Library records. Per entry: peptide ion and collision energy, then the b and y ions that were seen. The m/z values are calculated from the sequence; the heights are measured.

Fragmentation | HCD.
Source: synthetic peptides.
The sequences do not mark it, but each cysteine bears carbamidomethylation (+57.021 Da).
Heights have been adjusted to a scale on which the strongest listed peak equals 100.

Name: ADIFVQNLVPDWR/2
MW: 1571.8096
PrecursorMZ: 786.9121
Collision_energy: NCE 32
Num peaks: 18
175.119 7 y1
187.071 2 b2
300.155 31 b3
361.198 100 y2
447.224 15 b4
476.225 3 y3
546.292 8 b5
573.278 77 y4
672.346 23 y5
674.351 2 b6
785.430 12 y6
788.394 3 b7
899.473 25 y7
901.478 6 b8
1000.546 1 b9
1027.532 35 y8
1126.600 18 y9
1273.669 7 y10

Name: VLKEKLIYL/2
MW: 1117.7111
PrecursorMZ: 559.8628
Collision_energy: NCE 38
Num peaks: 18
132.102 41 y1
213.160 29 b2
295.165 100 y2
325.218 1 y5++
341.255 7 b3
356.242 3 b6++
412.784 2 b7++
453.787 12 y7++
470.297 30 b4
510.329 5 y8++
598.392 14 b5
649.428 12 y5
711.476 31 b6
778.471 15 y6
824.560 20 b7
906.566 29 y7
987.624 4 b8
1019.650 3 y8

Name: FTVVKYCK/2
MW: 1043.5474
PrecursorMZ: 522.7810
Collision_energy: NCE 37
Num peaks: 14
147.113 16 y1
249.123 44 b2
299.655 2 y4++
307.143 75 y2
348.192 6 b3
349.189 9 y5++
398.723 10 y6++
449.247 16 y7++
470.207 100 y3
598.302 86 y4
697.370 94 y5
738.419 2 b6
796.439 59 y6
897.486 27 y7

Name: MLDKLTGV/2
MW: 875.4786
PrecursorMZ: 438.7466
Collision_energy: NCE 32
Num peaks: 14
118.086 22 y1
175.108 32 y2
245.132 22 b2
276.155 13 y3
360.159 6 b3
373.226 1 y7++
389.239 13 y4
488.254 3 b4
517.334 24 y5
601.338 8 b5
632.361 100 y6
702.385 5 b6
745.445 54 y7
759.407 7 b7

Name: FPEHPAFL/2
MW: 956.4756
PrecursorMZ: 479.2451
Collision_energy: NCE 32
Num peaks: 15
132.102 60 y1
245.128 7 b2
279.170 80 y2
304.645 11 b5++
340.164 43 b6++
374.171 5 b3
405.711 20 y7++
447.260 51 y4
511.230 67 b4
584.319 11 y5
608.283 9 b5
679.320 100 b6
713.362 9 y6
810.414 52 y7
826.388 19 b7

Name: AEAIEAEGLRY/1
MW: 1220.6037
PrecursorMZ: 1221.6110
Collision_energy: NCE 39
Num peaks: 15
182.081 1 y1
201.087 86 b2
272.124 100 b3
338.182 7 y2
385.208 19 b4
451.266 2 y3
508.288 27 y4
514.251 10 b5
585.288 4 b6
637.330 3 y5
708.367 14 y6
771.352 3 b8
950.494 2 y8
1021.531 7 y9
1040.537 4 b10

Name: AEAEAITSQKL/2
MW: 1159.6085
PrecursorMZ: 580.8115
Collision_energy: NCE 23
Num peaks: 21
132.102 3 y1
201.087 85 b2
260.197 15 y2
272.124 39 b3
388.255 6 y3
401.167 20 b4
472.204 27 b5
475.287 27 y4
480.772 19 y9++
515.264 5 b10++
545.293 4 y10++
576.335 69 y5
585.288 33 b6
686.336 11 b7
689.419 42 y6
760.456 52 y7
773.368 2 b8
889.499 38 y8
901.426 6 b9
960.536 100 y9
1029.521 3 b10